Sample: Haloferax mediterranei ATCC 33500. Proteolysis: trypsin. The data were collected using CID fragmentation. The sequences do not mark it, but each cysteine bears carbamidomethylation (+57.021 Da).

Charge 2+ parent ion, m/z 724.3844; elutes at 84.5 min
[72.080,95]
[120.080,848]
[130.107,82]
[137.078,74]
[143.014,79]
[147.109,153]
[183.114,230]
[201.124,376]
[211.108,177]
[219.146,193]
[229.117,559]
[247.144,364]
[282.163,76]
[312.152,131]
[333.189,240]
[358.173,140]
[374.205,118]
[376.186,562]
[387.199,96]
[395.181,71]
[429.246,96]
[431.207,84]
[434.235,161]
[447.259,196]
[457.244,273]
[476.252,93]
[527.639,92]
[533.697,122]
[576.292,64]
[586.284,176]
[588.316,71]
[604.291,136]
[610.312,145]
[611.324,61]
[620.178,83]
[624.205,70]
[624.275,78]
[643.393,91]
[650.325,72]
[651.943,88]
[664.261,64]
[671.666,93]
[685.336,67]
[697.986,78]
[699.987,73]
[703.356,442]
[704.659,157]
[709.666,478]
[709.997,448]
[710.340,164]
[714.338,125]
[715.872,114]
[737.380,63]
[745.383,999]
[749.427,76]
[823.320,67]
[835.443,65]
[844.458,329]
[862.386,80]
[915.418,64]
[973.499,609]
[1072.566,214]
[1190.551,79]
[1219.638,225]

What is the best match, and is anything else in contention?
  EVFVEVPDVTWK - 0.90

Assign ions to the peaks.
72.080: imm. V
120.080: imm. F
147.109: y1
201.124: a2
211.108: b2-H2O
219.146: int(VF-CO)
229.117: b2
247.144: int(VF)
312.152: int(VPD)
333.189: y2
358.173: b3-H2O
376.186: b3
387.199: int(VTW)
434.235: y3
457.244: b4-H2O
586.284: b5-H2O
604.291: b5
610.312: y10++
703.356: b6
715.872: precursor-NH3++
745.383: y6
844.458: y7
973.499: y8
1072.566: y9
1219.638: y10

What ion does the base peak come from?
mz=745.383; ion=y6; description=the last 6 residues (PDVTWK), charge 1+

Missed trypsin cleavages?
There are none.

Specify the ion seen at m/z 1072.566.
Ion: y9. m/z: 1072.566. Corresponds to the last 9 residues (VEVPDVTWK), charge 1+.

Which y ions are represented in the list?
y1, y2, y3, y6, y7, y8, y9 and y10.